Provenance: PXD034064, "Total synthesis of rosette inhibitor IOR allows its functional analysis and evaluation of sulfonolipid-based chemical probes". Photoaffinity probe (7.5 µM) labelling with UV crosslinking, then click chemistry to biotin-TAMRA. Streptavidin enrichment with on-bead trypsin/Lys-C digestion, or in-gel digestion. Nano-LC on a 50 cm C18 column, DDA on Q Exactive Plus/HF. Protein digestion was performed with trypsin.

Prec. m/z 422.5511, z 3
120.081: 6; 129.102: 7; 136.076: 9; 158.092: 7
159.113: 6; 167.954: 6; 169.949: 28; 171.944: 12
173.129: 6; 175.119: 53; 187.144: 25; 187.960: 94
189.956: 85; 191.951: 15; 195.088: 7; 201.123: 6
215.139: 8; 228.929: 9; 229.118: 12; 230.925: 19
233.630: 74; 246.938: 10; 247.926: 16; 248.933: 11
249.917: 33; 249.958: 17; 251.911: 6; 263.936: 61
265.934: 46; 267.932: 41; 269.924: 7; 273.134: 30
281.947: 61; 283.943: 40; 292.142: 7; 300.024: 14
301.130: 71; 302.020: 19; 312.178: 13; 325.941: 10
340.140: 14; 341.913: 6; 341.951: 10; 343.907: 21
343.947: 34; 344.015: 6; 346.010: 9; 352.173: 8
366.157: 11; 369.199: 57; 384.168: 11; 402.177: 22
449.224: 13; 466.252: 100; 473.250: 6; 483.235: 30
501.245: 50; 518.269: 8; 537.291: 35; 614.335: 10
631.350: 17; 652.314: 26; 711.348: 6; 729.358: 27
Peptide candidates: {"HYTVIDAPGHR": "99%"}
Mods: none | Molecular formula: C56H84N18O16 | Share of listed intensity explained: 45% | Protein: Elongation factor 1 alpha long form (PTSG_02256, F2U1N5) | Position in protein: 86-96 | Species: Salpingoeca rosetta | Neutral mass: 1264.631 Da | Stretches of unproven order: H1-Y2
Fragment assignments: 175.119 [y1], 312.178 [y2], 369.199 [y3], 466.252 [y4], 233.630 [y4^2], 537.291 [y5], 652.314 [y6], 301.130 [b2], 402.177 [b3], 501.245 [b4], 614.335 [b5], 729.358 [b6], 449.224 [b8^2], 158.092 [y1-NH3], 352.173 [y3-NH3], 384.168 [b3-H2O], 483.235 [b4-H2O], 711.348 [b6-H2O], 273.134 [a2], 473.250 [a4], 173.129 [internal TV-CO], 195.088 [internal GH], 201.123 [internal TV], 229.118 [internal ID], 292.142 [internal PGH], 136.076 [immonium Y]